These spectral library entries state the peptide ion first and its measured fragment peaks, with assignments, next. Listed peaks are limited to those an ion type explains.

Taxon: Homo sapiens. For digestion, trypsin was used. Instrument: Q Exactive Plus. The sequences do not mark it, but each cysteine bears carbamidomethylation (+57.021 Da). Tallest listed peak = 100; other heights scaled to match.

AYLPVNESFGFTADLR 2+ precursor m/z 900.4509
120.080 12 immonium F
136.074 28 immonium Y
169.133 53 internal PV-CO
175.119 21 y1
183.148 8 internal LP-CO
197.128 28 internal PV
207.112 67 a2
211.143 8 internal LP
216.097 3 internal NE-CO
226.081 7 internal NE-H2O
235.107 78 b2
244.092 11 internal NE
288.202 100 y2
311.170 27 internal PVN
348.191 3 b3
403.228 10 y3
440.212 16 internal PVNE
474.267 4 y4
527.248 10 internal PVNES
575.311 16 y5
722.379 11 y6
726.857 17 y13²⁺
779.403 62 y7
926.467 41 y8
1013.502 82 y9
1142.545 38 y10
1256.585 86 y11
1355.665 20 y12
1452.708 93 y13
Match probability: 0.99

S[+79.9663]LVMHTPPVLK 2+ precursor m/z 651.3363
129.101 74 y1-H2O
130.085 50 y1-NH3
147.112 86 y1
260.196 52 y2
282.180 53 b3-H3PO4
396.241 24 y7²⁺
407.262 18 internal PPVL
452.756 21 y8-H2O²⁺
550.278 25 b5-H3PO4
553.371 100 y5
602.344 78 precursor-H3PO4²⁺
654.416 45 y6
791.479 41 y7
922.514 28 y8
944.503 36 b9-H3PO4
Match probability: 0.99